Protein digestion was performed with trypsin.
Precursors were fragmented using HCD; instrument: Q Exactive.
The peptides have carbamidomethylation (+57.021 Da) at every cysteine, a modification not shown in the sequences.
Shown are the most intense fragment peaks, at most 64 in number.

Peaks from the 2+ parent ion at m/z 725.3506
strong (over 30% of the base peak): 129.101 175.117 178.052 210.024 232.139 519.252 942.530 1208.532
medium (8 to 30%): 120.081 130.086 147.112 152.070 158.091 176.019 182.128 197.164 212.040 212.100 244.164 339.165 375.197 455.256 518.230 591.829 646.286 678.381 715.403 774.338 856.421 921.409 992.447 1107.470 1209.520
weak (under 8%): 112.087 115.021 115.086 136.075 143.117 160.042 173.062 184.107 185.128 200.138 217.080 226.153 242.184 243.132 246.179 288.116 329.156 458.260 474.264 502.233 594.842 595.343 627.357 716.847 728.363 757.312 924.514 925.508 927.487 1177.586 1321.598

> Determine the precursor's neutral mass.
The neutral mass is 1448.687 Da, from (m/z − 1.00728) × 2.

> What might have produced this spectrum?
KLTDAFQQGGGN(deam)GR (confidence 95%)

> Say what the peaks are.
y1 (175.117), y2 (232.139), y6 (518.230), y7 (646.286), y8 (774.338), y9 (921.409), y10 (992.447), y11 (1107.470), y12 (1208.532), y13 (1321.598), b2 (242.184), b4 (458.260), y1-NH3 (158.091), y3-H2O (329.156), y8-NH3 (757.312), prec-NH3²⁺ (716.847), int(TDA) (288.116), imm(R-NH3) (112.087), imm(F) (120.081)

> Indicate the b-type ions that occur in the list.
b2 and b4.

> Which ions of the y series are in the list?
y1, y2, y6, y7, y8, y9, y10, y11, y12 and y13.